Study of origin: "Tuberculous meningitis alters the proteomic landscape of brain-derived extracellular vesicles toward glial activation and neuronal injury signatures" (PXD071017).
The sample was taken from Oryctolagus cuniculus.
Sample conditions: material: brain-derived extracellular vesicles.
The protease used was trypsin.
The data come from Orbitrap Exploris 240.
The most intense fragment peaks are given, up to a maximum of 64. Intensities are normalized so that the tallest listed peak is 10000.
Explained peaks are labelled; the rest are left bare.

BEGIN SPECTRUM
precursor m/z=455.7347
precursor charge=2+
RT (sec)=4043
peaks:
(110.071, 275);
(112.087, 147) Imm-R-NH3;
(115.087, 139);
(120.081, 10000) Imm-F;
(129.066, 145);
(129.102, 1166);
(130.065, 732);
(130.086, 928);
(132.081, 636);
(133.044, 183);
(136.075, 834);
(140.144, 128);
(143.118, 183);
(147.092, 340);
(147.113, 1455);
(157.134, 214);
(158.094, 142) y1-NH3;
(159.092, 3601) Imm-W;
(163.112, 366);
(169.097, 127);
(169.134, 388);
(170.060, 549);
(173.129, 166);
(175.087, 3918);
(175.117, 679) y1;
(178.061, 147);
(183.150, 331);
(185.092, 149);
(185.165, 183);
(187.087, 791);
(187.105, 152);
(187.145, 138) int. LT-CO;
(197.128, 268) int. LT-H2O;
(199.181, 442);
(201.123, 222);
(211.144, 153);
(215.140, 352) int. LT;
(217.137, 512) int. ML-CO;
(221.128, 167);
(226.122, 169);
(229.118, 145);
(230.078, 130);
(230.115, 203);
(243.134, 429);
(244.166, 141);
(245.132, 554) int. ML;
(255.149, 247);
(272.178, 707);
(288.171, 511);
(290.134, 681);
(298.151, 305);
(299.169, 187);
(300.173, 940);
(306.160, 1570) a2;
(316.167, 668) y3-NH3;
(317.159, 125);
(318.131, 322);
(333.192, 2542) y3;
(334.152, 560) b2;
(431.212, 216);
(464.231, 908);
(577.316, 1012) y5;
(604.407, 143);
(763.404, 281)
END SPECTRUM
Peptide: WFMLTGR
Confidence in the match: low